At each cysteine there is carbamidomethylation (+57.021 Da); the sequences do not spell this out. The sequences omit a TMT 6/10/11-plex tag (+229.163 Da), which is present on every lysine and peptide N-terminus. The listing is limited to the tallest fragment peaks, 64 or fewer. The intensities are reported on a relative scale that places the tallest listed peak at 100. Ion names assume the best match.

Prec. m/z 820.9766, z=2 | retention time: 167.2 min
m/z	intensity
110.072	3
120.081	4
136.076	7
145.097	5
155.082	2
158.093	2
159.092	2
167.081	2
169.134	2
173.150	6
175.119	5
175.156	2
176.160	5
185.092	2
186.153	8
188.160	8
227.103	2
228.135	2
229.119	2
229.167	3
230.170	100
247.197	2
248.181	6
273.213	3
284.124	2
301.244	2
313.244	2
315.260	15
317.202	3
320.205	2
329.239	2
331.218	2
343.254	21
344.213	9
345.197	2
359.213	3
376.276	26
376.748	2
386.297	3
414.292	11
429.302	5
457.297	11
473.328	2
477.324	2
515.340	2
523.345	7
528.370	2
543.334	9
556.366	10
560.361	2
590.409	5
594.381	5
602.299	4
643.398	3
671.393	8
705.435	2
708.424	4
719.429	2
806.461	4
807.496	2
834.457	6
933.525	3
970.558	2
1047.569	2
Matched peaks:
  376.276 y1+ +K
  523.345 y2+ +F
  594.381 y3+ +A
  708.424 y4+ +N
  807.496 y5+ +V
  970.558 y6+ +Y
  343.254 b1+ +L
  414.292 b2+ +A
  543.334 b3+ +E
  671.393 b4+ +Q
  834.457 b5+ +Y
  933.525 b6+ +V
  1047.569 b7+ +N
  315.260 a1+
  386.297 a2+
  515.340 a3+
  643.398 a4+
  806.461 a5+
  120.081 imm. F
  136.076 imm. Y
  230.170 tag ion
Candidate: LAEQYVNAFK 99%
Modified residues: only the fixed ones
Elemental formula: C71[13C]8H123N15[15N]2O20
Calculated mass: 1639.9339 Da
Bonds covered: 9 of 9
Order taken from the database: none

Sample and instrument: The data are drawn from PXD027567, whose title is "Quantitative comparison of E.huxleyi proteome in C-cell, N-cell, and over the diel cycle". Sample organism: Emiliania huxleyi. Digested with trypsin. MS/MS on Q Exactive HF, fragmentation by HCD.